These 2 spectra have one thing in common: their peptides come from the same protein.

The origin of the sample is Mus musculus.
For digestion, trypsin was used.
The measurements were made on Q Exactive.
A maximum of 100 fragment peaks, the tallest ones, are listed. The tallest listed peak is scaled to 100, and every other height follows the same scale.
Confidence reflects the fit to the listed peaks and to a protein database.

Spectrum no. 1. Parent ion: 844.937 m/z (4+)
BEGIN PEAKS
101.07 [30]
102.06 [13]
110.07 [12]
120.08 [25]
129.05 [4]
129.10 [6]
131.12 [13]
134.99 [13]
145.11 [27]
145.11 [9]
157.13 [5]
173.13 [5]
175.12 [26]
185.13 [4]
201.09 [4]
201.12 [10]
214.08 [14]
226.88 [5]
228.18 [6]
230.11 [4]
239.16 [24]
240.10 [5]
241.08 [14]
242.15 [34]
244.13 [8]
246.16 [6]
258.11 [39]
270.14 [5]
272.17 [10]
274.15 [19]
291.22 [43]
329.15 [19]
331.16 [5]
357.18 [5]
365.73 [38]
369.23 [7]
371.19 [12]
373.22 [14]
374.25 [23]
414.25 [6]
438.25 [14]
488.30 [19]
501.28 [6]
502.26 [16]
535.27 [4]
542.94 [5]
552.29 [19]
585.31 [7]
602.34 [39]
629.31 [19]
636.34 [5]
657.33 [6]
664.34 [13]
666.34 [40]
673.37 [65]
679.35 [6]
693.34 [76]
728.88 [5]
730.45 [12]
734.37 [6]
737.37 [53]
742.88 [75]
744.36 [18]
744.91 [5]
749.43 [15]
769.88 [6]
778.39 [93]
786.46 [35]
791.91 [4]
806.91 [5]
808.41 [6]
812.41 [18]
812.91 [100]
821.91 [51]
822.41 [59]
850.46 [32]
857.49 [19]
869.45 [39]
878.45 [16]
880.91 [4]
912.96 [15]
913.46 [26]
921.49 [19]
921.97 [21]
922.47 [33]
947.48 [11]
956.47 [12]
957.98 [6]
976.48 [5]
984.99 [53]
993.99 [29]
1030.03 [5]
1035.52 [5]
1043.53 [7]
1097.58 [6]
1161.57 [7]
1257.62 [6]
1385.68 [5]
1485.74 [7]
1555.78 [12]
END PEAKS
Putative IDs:
- [+144.1021]-EVEQNLERDQVASLSSGVIQEALANNM[+15.9949]K[+144.1021] [very high]
Explained peaks: 291.22 is y1+ +K[+144.1021]; 438.25 is y2+ +M[+15.9949]; 552.29 is y3+ +N; 666.34 is y4+ +N; 737.37 is y5+ +A; 850.46 is y6+ +L; 921.49 is y7+ +A; 274.15 is b1+ +[+144.1021]-E; 373.22 is b2+ +V; 502.26 is b3+ +E; 744.36 is b5+ +QN; 1257.62 is b9+; 629.31 is b9++; 1385.68 is b10+ +Q; 693.34 is b10++; 742.88 is b11++ +V; 1555.78 is b12+ +A; 778.39 is b12++; 821.91 is b13++ +S; 878.45 is b14++ +L; 921.97 is b15++ +S; 993.99 is b17++ +SG; 1043.53 is b18++ +V; 374.25 is y2-CH4SO+; 488.30 is y3-CH4SO+; 535.27 is y3-NH3+; 602.34 is y4-CH4SO+; 673.37 is y5-CH4SO+; 786.46 is y6-CH4SO+; 857.49 is y7-CH4SO+; 1161.57 is y9-NH3+; 734.37 is b11-NH3++; 769.88 is b12-NH3++; 812.91 is b13-H2O++; 869.45 is b14-H2O++; 912.96 is b15-H2O++; 913.46 is b15-NH3++; 956.47 is b16-H2O++; 984.99 is b17-H2O++; 246.16 is a1+; 157.13 is int. AL-CO; 173.13 is int. SL-CO; 185.13 is int. AL; 201.09 is int. EA; 201.12 is int. SL; 230.11 is int. EQ-CO; 240.10 is int. EQ-H2O; 242.15 is int. IQ; 244.13 is int. SGV; 258.11 is int. EQ; 329.15 is int. QEA; 331.16 is int. SSGV; 357.18 is int. VEQ; 371.19 is int. IQE; 101.07 is immonium Q; 102.06 is immonium E; 145.11 is whole tag; 822.41 is b13++ iso1; 922.47 is b15++ iso1

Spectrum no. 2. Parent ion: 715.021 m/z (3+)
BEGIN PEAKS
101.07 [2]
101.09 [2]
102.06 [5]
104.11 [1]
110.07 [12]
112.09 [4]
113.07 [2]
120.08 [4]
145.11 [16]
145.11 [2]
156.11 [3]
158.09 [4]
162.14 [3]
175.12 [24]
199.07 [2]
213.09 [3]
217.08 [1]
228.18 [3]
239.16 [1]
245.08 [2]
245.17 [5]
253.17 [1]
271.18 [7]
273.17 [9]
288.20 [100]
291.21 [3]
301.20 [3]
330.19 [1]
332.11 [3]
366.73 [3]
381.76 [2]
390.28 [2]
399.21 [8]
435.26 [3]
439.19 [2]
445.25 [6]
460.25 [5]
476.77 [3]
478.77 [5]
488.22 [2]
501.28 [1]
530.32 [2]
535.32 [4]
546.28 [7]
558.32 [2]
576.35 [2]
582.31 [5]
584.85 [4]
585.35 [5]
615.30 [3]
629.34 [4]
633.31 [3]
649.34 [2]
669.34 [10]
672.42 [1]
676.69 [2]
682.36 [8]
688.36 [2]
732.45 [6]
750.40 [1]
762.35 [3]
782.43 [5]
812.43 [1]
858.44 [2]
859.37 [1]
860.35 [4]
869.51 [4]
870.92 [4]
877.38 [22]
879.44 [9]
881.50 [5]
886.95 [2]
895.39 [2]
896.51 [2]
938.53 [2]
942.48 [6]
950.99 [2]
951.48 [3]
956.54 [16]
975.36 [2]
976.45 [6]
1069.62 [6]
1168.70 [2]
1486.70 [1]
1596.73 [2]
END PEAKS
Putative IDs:
- [+144.1021]-QGS[+79.9663]FSEDVISHK[+144.1021]GDLR [very high]
Explained peaks: 175.12 is y1+ +R; 288.20 is y2+ +L; 460.25 is y4+ +GD; 732.45 is y5+ +K[+144.1021]; 366.73 is y5++; 869.51 is y6+ +H; 435.26 is y6++; 956.54 is y7+ +S; 478.77 is y7++; 1069.62 is y8+ +I; 535.32 is y8++; 1168.70 is y9+ +V; 584.85 is y9++; 750.40 is y12++ +SED; 273.17 is b1+ +[+144.1021]-Q; 330.19 is b2+ +G; 975.36 is b7+; 158.09 is y1-NH3+; 271.18 is y2-NH3+; 938.53 is y7-H2O+; 858.44 is y14-H3PO4++; 886.95 is y15-H3PO4++; 399.21 is b3-H3PO4+; 546.28 is b4-H3PO4+; 633.31 is b5-H3PO4+; 762.35 is b6-H3PO4+; 877.38 is b7-H3PO4+; 976.45 is b8-H3PO4+; 879.44 is b14-H3PO4++; 245.17 is a1+; 682.36 is parent-H3PO4+++; 199.07 is int. SE-H2O; 217.08 is int. SE; 245.08 is int. ED; 332.11 is int. SED; 445.25 is int. K[+144.1021]GD; 582.31 is int. HK[+144.1021]GD; 101.07 is immonium Q; 102.06 is immonium E; 110.07 is immonium H; 112.09 is immonium R-NH3; 120.08 is immonium F; 145.11 is whole tag; 585.35 is y9++ iso1

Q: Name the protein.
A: Microtubule-actin cross-linking factor 1, isoforms 1/2/3/4 (Macf1, Q9QXZ0).